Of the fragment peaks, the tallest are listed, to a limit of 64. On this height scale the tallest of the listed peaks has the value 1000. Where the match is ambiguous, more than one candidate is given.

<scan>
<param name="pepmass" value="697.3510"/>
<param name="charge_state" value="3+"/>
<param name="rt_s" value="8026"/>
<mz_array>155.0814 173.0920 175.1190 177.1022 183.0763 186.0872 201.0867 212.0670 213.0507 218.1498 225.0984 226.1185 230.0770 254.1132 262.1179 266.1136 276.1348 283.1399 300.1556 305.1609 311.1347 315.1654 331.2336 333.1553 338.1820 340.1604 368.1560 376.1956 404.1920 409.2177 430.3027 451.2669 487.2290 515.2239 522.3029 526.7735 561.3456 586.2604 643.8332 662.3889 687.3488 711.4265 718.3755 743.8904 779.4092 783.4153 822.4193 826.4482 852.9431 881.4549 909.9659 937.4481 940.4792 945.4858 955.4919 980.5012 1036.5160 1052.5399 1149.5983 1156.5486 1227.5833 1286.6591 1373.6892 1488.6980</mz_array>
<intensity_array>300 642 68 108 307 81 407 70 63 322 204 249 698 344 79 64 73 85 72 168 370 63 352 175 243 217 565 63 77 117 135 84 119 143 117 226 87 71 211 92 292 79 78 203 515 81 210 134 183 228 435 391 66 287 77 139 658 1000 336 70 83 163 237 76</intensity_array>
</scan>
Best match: EAAGGFAISHIVDC[Carbamidomethyl]TMVLAK
Certainty: 99%
Next best: none
Chemical formula: C91H148N24O28S2
Precursor error: -1.2 ppm
Intensity explained: 66%
Bond coverage: 17 of 19
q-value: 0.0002
Protein: KaiC domain-containing protein (aq_204, O66582)
Protein positions: 219-238
Specificity: one end was not made by the enzyme
Order not shown by the fragments: E1-A2, A19-K20
Annotated peaks:
| m/z | ion |
|---|---|
| 218.1498 | y2 |
| 331.2336 | y3 |
| 430.3027 | y4 |
| 561.3456 | y5 |
| 662.3889 | y6 |
| 822.4193 | y7 |
| 937.4481 | y8 |
| 1036.5160 | y9 |
| 1149.5983 | y10 |
| 1286.6591 | y11 |
| 643.8332 | y11^2 |
| 1373.6892 | y12 |
| 687.3488 | y12^2 |
| 743.8904 | y13^2 |
| 779.4092 | y14^2 |
| 852.9431 | y15^2 |
| 881.4549 | y16^2 |
| 909.9659 | y17^2 |
| 945.4858 | y18^2 |
| 201.0867 | b2 |
| 183.0763 | b2-H2O |
| 254.1132 | b3-H2O |
| 311.1347 | b4-H2O |
| 368.1560 | b5-H2O |
| 515.2239 | b6-H2O |
| 586.2604 | b7-H2O |
| 173.0920 | a2 |
| 186.0872 | int AGG |
| 225.0984 | int SH |
| 262.1179 | int GGF |
| 276.1348 | int GFA |
| 333.1553 | int AGGF |
| 338.1820 | int ISH |
| 409.2177 | int AISH |
| 451.2669 | int ISHI |

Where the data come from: Sample origin: Aquifex aeolicus. The proteins had been digested by trypsin. Mass spectrometer Q Exactive, fragmentation HCD.